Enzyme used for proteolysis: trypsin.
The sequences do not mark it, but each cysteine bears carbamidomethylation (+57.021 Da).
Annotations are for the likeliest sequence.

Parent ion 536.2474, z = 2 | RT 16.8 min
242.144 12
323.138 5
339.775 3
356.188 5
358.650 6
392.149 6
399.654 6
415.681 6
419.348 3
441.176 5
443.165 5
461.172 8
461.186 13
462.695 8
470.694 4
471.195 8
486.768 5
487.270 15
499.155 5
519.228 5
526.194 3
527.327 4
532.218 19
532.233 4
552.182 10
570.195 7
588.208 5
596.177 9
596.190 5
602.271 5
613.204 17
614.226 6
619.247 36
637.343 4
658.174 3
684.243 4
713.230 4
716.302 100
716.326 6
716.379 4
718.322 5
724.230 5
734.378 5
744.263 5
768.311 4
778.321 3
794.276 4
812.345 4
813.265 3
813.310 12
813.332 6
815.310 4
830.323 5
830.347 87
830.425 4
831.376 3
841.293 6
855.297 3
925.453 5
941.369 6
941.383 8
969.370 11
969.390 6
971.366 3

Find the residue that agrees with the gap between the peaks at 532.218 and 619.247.
Subtraction gives 87.029, which matches the residue mass of serine (S) (87.032).

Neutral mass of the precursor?
1070.480 Da [(m/z − 1.00728) × 2].

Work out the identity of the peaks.
356.19  b3
358.65  y6²⁺
415.68  y7²⁺
461.19  y3
470.69  y8-H2O²⁺
471.20  y8-NH3²⁺
532.22  y4
570.20  int PSAY[+79.9663]A
619.25  y5
716.30  y6
812.35  y7-H2O
813.31  y7-NH3
830.35  y7
941.38  y8-NH3

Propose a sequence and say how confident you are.
IQNPSAY[+79.9663]AK (prob. 99%)

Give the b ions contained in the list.
b3.

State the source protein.
La-related protein 4B (LARP4B, Q92615), residues 464 to 472.

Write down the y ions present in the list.
y3, y4, y5, y6 and y7.

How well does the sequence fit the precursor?
Computed m/z 536.2472, giving +0.4 ppm error.